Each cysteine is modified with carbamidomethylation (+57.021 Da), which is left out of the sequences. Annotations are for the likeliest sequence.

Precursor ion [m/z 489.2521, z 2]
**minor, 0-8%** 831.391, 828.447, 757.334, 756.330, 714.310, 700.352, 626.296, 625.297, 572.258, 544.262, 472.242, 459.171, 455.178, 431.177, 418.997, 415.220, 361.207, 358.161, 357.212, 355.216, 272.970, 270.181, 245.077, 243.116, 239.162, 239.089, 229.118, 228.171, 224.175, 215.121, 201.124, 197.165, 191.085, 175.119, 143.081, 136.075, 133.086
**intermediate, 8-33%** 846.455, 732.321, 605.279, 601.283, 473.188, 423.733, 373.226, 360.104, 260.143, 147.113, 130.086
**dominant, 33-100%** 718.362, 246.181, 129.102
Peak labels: 147.113 y1 | 246.181 y2 | 361.207 y3 | 605.279 y5 | 718.362 y6 | 846.455 y7 | 423.733 y7^2 | 260.143 b2 | 373.226 b3 | 732.321 b6 | 831.391 b7 | 129.102 y1-18 | 130.086 y1-17 | 228.171 y2-18 | 472.242 y4-18 | 700.352 y6-18 | 828.447 y7-18 | 415.220 y7-17^2 | 243.116 b2-17 | 355.216 b3-18 | 714.310 b6-18 | 201.124 internal-LD-28 | 229.118 internal-LD | 245.077 internal-DE | 357.212 internal-KLD | 358.161 internal-LDE | 360.104 internal-DED | 459.171 internal-DEDV | 473.188 internal-LDED
Top candidate: MKLDEDVK (secure)
Formula: C41H72N10O15S
Monoisotopic mass: 976.4899 Da
Share of listed intensity explained: 85%
Backbone bonds with an ion: 6 of 7
Organism: Homo sapiens
Neutral mass: 976.490 Da
Residues whose order the peaks leave open: D4-E5

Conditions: organism=Homo sapiens. Fragmentation = HCD.